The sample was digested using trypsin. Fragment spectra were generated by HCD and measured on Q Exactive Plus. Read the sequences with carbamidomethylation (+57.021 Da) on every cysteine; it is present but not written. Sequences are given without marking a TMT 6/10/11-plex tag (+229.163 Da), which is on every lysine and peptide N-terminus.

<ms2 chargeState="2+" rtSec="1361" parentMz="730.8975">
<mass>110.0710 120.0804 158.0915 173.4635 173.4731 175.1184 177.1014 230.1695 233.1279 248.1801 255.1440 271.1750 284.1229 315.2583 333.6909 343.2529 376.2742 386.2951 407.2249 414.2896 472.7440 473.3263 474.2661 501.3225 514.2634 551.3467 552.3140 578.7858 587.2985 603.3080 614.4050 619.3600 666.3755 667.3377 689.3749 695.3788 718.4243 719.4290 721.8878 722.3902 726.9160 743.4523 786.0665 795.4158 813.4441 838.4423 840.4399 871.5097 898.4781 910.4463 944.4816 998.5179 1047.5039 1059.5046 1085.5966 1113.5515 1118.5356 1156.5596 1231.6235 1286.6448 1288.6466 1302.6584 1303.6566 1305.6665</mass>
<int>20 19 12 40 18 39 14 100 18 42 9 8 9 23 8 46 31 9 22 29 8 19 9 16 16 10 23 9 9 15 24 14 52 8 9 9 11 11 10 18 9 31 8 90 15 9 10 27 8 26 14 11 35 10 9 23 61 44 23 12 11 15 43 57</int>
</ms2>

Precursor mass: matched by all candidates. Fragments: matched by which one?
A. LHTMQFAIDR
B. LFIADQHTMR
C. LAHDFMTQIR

Option: C; peptide: LAHDFMTQIR.

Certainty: firm, 99%
Annotation:
m/z 110.0710: Imm-H
m/z 120.0804: Imm-F
m/z 158.0915: y1-NH3
m/z 175.1184: y1
m/z 230.1695: tag ion
m/z 271.1750: y2-NH3
m/z 315.2583: a1
m/z 343.2529: b1
m/z 386.2951: a2
m/z 407.2249: b5++
m/z 414.2896: b2
m/z 472.7440: b6++
m/z 514.2634: b7-H2O++
m/z 551.3467: b3
m/z 578.7858: b8-NH3++
m/z 587.2985: b8++
m/z 666.3755: b4
m/z 721.8878: prec-H2O++
m/z 795.4158: y6
m/z 813.4441: b5
m/z 910.4463: y7
m/z 944.4816: b6
m/z 1047.5039: y8
m/z 1118.5356: y9
m/z 1156.5596: b8-NH3